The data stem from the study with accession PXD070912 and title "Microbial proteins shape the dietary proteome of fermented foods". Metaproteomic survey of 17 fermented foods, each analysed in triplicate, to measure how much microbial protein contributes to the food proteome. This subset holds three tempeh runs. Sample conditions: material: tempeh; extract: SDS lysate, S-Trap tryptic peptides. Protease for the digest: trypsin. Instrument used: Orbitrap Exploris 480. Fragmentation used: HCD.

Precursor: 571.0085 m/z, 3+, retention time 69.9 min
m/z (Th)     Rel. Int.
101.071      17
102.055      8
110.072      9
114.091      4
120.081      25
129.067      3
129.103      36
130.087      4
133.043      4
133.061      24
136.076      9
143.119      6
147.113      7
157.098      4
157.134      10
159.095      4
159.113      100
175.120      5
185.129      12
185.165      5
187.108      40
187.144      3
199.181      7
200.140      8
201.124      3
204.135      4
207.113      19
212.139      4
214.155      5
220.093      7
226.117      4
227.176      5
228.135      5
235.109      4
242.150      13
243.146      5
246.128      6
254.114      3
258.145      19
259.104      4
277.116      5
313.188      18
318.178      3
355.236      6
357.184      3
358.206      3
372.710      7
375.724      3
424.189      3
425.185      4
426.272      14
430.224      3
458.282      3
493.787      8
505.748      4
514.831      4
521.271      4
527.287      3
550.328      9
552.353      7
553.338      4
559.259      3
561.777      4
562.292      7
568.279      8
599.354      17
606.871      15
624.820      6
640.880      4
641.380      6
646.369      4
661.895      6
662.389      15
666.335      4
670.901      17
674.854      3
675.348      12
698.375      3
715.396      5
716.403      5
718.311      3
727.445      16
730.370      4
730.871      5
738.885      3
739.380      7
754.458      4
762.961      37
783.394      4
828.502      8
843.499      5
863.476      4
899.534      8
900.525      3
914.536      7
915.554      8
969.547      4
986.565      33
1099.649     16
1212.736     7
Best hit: SVALQLISATKPLANGK, probability 99%
Chemical formula: C76H135N21O23
Error: -0.2 ppm
Explained intensity: 58%
Cleavages seen: 13 of 16
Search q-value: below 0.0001
Labelled peaks: 147.11 = y1+, 204.14 = y2+, 318.18 = y3+, 599.35 = y6+, 727.45 = y7+, 828.50 = y8+, 899.53 = y9+, 986.57 = y10+, 493.79 = y10++, 1099.65 = y11+, 550.33 = y11++, 1212.74 = y12+, 606.87 = y12++, 670.90 = y13++, 762.96 = y15++, 187.11 = b2+, 258.15 = b3+, 129.10 = y1-H2O+, 130.09 = y1-NH3+, 969.55 = y10-NH3+, 662.39 = y13-NH3++, 159.11 = a2+, 157.13 = internal AL-CO, 185.13 = internal AL, 199.18 = internal LI-CO, 201.12 = internal IS, 214.16 = internal LQ-CO, 227.18 = internal LI, 242.15 = internal LQ, 313.19 = internal ALQ, 355.24 = internal LQL, 426.27 = internal ALQL, 101.07 = Q immonium